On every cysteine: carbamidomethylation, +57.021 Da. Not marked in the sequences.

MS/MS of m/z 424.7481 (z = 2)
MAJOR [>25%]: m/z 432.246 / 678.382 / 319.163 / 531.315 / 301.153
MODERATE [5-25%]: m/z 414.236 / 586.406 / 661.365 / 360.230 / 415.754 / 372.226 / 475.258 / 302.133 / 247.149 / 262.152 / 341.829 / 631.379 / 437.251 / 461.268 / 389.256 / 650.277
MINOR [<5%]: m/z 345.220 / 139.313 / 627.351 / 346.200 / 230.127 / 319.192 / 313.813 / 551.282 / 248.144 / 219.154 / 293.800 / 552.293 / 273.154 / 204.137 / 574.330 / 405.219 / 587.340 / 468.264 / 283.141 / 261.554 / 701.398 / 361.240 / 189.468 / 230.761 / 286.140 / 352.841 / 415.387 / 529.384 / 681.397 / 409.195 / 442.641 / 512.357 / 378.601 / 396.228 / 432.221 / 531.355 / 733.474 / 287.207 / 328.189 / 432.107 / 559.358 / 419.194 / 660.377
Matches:
1) GLFVIDGK (0.99)
Chemical formula: C40H65N9O11
Calculated monoisotopic mass: 847.4804 Da
Error: +1.5 ppm
Matched intensity: 70%
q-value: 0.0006
Measured neutral mass: 847.482 Da
Stretches of unproven order: G1-L2, G7-K8
What each peak is:
mz,ion
204.14,y2
319.16,y3
432.25,y4
531.32,y5
678.38,y6
301.15,y3-H2O
302.13,y3-NH3
414.24,y4-H2O
660.38,y6-H2O
661.37,y6-NH3
627.35,b6-H2O
286.14,internal-IDG
328.19,internal-VID
360.23,internal-LFV
475.26,internal-FVID

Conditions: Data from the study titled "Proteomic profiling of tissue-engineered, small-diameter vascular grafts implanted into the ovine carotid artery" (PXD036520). Organism of origin: Ovis aries. Proteolysis: trypsin. Instrument for these spectra: timsTOF Pro.